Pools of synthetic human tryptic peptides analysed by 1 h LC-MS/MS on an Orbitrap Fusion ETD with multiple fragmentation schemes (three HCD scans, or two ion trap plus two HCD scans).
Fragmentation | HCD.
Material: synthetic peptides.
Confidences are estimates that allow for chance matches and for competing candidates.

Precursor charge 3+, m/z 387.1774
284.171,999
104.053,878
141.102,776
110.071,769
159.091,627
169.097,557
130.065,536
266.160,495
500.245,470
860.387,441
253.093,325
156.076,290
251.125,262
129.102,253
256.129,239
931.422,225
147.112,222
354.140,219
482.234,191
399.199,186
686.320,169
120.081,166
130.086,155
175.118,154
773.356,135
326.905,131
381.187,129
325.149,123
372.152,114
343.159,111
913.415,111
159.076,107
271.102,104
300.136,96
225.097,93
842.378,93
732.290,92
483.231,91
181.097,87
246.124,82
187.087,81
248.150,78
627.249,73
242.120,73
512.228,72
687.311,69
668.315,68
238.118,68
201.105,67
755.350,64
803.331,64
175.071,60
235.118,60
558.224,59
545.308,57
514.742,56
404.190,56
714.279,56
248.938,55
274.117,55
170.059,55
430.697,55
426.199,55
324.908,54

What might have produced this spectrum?
MPASSWTDHK - firm

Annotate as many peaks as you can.
y1	147.112
y2	284.171
y3	399.199
y4	500.245
y5	686.320
y6	773.356
y7	860.387
y7^2+	430.697
y8	931.422
y9^2+	514.742
b3	300.136
y1-H2O	129.102
y1-NH3	130.086
y2-H2O	266.160
y3-H2O	381.187
y4-H2O	482.234
y5-H2O	668.315
y6-H2O	755.350
y7-H2O	842.378
y8-H2O	913.415
a2	201.105
internal-PA-CO	141.102
internal-AS	159.076
internal-PA	169.097
internal-SS	175.071
internal-DH-CO	225.097
internal-PAS-H2O	238.118
internal-SW-CO	246.124
internal-DH	253.093
internal-PAS	256.129
internal-SW	274.117
internal-PASS	343.159
internal-TDH	354.140
imm. M	104.053
imm. H	110.071
imm. W	159.091

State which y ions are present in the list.
y1, y2, y3, y4, y5, y6, y7, y8 and y9.

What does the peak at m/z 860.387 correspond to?
m/z 860.387 is assigned as y7, that is, the last 7 residues (SSWTDHK), charge 1+.

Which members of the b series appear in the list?
b3.

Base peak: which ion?
m/z 284.171 is y2: the last 2 residues (HK), charge 1+.